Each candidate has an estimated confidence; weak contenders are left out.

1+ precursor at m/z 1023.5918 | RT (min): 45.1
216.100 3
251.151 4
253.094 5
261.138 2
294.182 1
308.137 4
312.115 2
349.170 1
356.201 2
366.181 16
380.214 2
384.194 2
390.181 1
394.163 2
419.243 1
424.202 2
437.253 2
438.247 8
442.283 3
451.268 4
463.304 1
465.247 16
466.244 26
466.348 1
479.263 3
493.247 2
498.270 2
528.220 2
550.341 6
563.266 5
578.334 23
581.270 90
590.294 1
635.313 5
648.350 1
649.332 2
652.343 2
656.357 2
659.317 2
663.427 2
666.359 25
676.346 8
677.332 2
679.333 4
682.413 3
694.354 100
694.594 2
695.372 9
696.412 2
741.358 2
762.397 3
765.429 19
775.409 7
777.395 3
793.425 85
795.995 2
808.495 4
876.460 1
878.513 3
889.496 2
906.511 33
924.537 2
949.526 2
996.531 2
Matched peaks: 808.495 (y7) | 216.100 (b2) | 466.244 (b4) | 581.270 (b5) | 694.354 (b6) | 793.425 (b7) | 906.511 (b8) | 563.266 (b5-H2O) | 676.346 (b6-H2O) | 677.332 (b6-NH3) | 775.409 (b7-H2O) | 438.247 (a4) | 666.359 (a6) | 765.429 (a7) | 878.513 (a8) | 251.151 (int(IH)) | 253.094 (int(HD)) | 366.181 (int(IHD)) | 465.247 (int(HDIV)) | 479.263 (int(IHDI))
Best match: SQIHDIVLV
Conf.: 0.99
Competing matches: -
PTMs: none | Elemental formula: C46H78N12O14 | Mass error: +8.3 ppm | Matched intensity: 79% | Bonds covered: 6 of 8 | Protein: Heat shock cognate 71 kDa protein (HSPA8, P11142) | Position in protein: 329-337

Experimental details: The biological source of the sample is Homo sapiens. The study asks how interferon-alpha changes the HLA class I peptide repertoire presented by pancreatic beta cells, relevant to type 1 diabetes. This dataset holds the validation arm: HLA-I-bound peptides eluted from untreated primary human islet preparations from two non-diabetic donors, each injected twice. Keep in mind that nobody digested this sample with a protease before measuring it. Spectra were acquired on timsTOF SCP.